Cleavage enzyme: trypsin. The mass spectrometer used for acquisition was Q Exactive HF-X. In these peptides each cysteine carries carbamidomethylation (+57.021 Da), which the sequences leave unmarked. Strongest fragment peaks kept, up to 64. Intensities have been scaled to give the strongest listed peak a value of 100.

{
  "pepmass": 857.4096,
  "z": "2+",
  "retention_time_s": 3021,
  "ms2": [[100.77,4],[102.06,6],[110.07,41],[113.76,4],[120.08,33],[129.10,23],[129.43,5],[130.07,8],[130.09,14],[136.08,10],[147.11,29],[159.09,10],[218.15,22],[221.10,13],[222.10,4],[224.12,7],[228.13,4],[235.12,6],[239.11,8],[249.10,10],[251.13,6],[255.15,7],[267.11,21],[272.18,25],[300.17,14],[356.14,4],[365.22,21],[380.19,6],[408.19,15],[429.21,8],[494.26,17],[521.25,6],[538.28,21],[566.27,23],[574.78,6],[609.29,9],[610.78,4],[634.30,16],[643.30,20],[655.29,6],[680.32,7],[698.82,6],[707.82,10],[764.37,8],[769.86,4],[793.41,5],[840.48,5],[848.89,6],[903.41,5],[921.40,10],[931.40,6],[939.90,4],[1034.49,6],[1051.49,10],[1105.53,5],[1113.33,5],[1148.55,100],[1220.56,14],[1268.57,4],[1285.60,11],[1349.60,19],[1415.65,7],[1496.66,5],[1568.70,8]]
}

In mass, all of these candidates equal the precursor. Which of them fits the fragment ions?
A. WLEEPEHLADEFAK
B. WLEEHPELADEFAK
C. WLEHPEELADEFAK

C = WLEHPEELADEFAK. b and y ion matches: 20 for A, 20 for B and 24 for C.

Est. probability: 0.99
Fragment annotation:
  1148.55 y10
  110.07 imm. H
  120.08 imm. F
  147.11 y1
  272.18 a2
  566.27 b4
  129.10 y1-H2O
  218.15 y2
  267.11 int EH
  365.22 y3
  538.28 a4
  643.30 y11²⁺
  1349.60 b11
  494.26 y4
  634.30 y11-H2O²⁺
  1220.56 b10
  300.17 b2
  130.09 y1-NH3
  1285.60 y11
  249.10 int EH-H2O
  1051.49 y9
  159.09 imm. W
  707.82 y12²⁺
  921.40 b7
  609.29 y5
  429.21 b3
  764.37 y13²⁺
  239.11 int EH-CO
  680.32 y6
  848.89 p-NH3²⁺
  574.78 y10²⁺
  380.19 int LEH
  235.12 int HP
  655.29 int PEELAD
  1034.49 b8
  698.82 y12-H2O²⁺
  102.06 imm. E
  1105.53 b9
  793.41 y7
  1496.66 b12
  903.41 b7-H2O
  1268.57 y11-NH3
  356.14 int PEE
  610.78 b10²⁺